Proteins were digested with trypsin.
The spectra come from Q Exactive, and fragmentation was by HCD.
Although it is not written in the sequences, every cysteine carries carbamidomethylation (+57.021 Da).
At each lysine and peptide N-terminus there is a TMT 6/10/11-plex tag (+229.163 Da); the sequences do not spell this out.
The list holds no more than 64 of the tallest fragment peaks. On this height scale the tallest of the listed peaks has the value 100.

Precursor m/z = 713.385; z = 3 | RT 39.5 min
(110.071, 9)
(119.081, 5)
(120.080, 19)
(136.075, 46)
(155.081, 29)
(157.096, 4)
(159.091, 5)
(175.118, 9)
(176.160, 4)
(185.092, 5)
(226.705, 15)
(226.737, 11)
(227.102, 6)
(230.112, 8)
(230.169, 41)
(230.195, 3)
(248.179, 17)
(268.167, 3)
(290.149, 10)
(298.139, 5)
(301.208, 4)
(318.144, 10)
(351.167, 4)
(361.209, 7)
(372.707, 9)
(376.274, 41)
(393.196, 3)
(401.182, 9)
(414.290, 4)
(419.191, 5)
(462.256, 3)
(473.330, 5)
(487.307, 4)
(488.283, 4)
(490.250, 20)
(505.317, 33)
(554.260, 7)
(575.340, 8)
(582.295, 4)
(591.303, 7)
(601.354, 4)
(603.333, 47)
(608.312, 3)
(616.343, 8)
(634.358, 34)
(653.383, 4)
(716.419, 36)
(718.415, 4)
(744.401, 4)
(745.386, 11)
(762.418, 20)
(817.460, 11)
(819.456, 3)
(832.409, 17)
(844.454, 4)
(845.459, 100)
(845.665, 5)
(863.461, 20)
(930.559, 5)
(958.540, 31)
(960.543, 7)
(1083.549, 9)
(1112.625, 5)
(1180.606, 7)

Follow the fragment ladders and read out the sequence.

The precursor is at m/z 713.385, its charge is 3+, and its neutral mass is 2137.133 Da.

Here is the y series, read from the C-terminus and starting from water plus a proton (19.018):
y1 376.274: +357.256 = K(+229.16)
y2 505.317: +129.043 = E
y3 634.358: +129.041 = E
y4 762.418: +128.060 = Q
y5 863.461: +101.043 = T
y7 1083.549: +220.088 = a mass that would fit G + Y
y8 1180.606: +97.057 = P
Whole peptide (MH+) minus the last y ion: 957.53 = a stretch of undetermined residues

b-ion series, N-terminus onward, starting at 1.007 (a proton):
b1 361.209: +360.202 = M with the terminal +229.16
b2 490.250: +129.041 = E
b3 603.333: +113.083 = L/I
b4 716.419: +113.086 = L/I
b5 845.459: +129.040 = E
b6 958.540: +113.081 = L/I
b8 1112.625: +154.085 = a mass that would fit G + P

Given the precursor mass, the b ion at 1112.625 and the y ion at 1083.549 break bonds that are 57.03 apart: G
Given the precursor mass, the b ion at 1112.625 and the y ion at 863.461 break bonds that are 163.06 apart: Y

MELIELPGYTQEEK matches; calculated mass 2137.138 Da. The ladders do not distinguish L from I.

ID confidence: confident
Assigned peaks: {"376.274": "y1 +K", "505.317": "y2 +E", "634.358": "y3 +E", "762.418": "y4 +Q", "863.461": "y5 +T", "1083.549": "y7 +GY", "1180.606": "y8 +P", "361.209": "b1 +M", "490.250": "b2 +E", "603.333": "b3 +L", "716.419": "b4 +I", "845.459": "b5 +E", "958.540": "b6 +L", "1112.625": "b8 +PG", "487.307": "y2-H2O", "488.283": "y2-NH3", "616.343": "y3-H2O", "744.401": "y4-H2O", "745.386": "y4-NH3", "372.707": "y4-H2O^2", "582.295": "y8-NH3^2", "462.256": "a2", "575.340": "a3", "817.460": "a5", "930.559": "a6", "155.081": "internal-PG", "230.112": "internal-TQ", "268.167": "internal-LPG", "318.144": "internal-PGY", "419.191": "internal-PGYT", "136.075": "Imm-Y", "230.169": "whole tag"}